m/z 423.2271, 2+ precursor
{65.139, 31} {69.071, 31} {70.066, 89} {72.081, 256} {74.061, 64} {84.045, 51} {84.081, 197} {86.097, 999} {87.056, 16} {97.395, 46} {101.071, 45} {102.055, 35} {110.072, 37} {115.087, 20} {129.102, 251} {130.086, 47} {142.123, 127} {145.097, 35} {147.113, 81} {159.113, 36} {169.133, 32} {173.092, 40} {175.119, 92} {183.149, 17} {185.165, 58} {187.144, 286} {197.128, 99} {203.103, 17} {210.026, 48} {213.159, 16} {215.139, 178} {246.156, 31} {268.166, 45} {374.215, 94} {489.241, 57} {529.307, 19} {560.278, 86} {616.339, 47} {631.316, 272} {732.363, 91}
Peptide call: TLAADGAAR [50%]; else ITAADQAR [40%]
Precursor neutral mass: 844.440 Da
Matched peaks, taking the likeliest candidate:
y1 175.119
y2 246.156
y4 374.215
y5 489.241
y6 560.278
y7 631.316
b2 215.139
b2-H2O 197.128
b3-H2O 268.166
a1 74.061
a2 187.144
immonium L/I 86.097

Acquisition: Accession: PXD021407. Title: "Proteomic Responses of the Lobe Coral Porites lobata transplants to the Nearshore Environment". Material from Porites lobata was analysed. Reciprocal transplant experiment with lobe coral colonies from a polluted nearshore site and a less polluted offshore site, testing whether the populations are locally adapted. Fragments of three colonies per population were back- or cross-transplanted for 30 days (4 origin-by-site treatments) and the coral host proteome was compared. Recorded for this sample: material: coral fragment; extract: host S9 post-mitochondrial protein fraction, tryptic digest. Enzyme used for proteolysis: trypsin. Peptides were fragmented with HCD and the spectra were recorded on Q Exactive.